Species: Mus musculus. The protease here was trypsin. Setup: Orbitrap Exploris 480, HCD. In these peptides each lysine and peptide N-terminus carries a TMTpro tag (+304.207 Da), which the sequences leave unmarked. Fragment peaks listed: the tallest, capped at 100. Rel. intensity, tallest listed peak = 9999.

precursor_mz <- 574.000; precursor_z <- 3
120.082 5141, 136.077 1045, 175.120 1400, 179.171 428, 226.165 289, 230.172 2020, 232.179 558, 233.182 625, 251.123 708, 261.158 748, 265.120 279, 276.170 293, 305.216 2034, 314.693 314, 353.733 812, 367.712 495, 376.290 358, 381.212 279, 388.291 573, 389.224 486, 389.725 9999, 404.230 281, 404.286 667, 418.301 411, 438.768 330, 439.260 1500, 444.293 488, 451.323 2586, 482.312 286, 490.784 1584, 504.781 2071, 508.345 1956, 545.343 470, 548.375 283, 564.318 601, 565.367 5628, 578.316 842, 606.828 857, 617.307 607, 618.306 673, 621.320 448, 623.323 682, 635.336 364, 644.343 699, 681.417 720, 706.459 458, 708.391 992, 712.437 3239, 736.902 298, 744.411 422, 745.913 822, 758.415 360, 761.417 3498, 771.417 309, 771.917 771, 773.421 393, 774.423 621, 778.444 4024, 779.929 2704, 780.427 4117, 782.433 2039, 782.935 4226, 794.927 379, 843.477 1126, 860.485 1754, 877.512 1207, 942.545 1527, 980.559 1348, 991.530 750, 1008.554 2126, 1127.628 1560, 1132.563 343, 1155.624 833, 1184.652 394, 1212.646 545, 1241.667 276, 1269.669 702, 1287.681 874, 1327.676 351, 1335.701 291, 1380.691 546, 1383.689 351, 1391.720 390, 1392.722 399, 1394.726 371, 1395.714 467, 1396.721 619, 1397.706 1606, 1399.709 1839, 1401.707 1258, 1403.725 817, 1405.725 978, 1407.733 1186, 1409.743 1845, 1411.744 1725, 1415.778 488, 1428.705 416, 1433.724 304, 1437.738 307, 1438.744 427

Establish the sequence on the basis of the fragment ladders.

In neutral form, the 3+ precursor at m/z 574.000 has a mass of 1718.978 Da.

y ions: C-terminus first, starting mass water plus a proton (19.018):
y1 451.323: +432.305 = K(+304.21)
y2 508.345: +57.022 = G
y3 565.367: +57.022 = G
y4 712.437: +147.070 = F
y5 843.477: +131.040 = M
y6 942.545: +99.068 = V
Last y ion to whole peptide (MH+): 777.44 = a gap, not read here

b series, N-terminal end first, starting from the mass of a proton (1.007):
b(n) 778.444: +777.437 = a gap, not read here
b(n) 877.512: +99.068 = V
b(n) 1008.554: +131.042 = M
b(n) 1155.624: +147.070 = F
b(n) 1212.646: +57.022 = G
b(n) 1269.669: +57.023 = G
Gap from the last b ion to MH+ - H2O: 432.31 = K(+304.21)

Sequence with mass gaps: {777.437}VMFGGK.

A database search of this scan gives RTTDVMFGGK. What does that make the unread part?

777.437 Da is [TMTpro]-RTTD, whose residues add up to 777.431.
Whole peptide: calculated 1718.963 Da, measured 1718.978.

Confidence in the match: 99%
Identified fragments:
m/z 120.08: Imm-F
m/z 226.17: y1++
m/z 305.22: cleaved tag
m/z 381.21: b4-NH3++
m/z 389.73: b4++
m/z 439.26: b5++
m/z 451.32: y1
m/z 504.78: b6++
m/z 508.35: y2
m/z 545.34: b2-NH3
m/z 565.37: y3
m/z 578.32: b7++
m/z 606.83: b8++
m/z 635.34: b9++
m/z 712.44: y4
m/z 761.42: b4-NH3
m/z 778.44: b4
m/z 843.48: y5
m/z 860.49: b5-NH3
m/z 877.51: b5
m/z 942.55: y6
m/z 980.56: a6
m/z 991.53: b6-NH3
m/z 1008.55: b6
m/z 1127.63: a7
m/z 1155.62: b7
m/z 1184.65: a8
m/z 1212.65: b8
m/z 1241.67: y9-H2O
m/z 1269.67: b9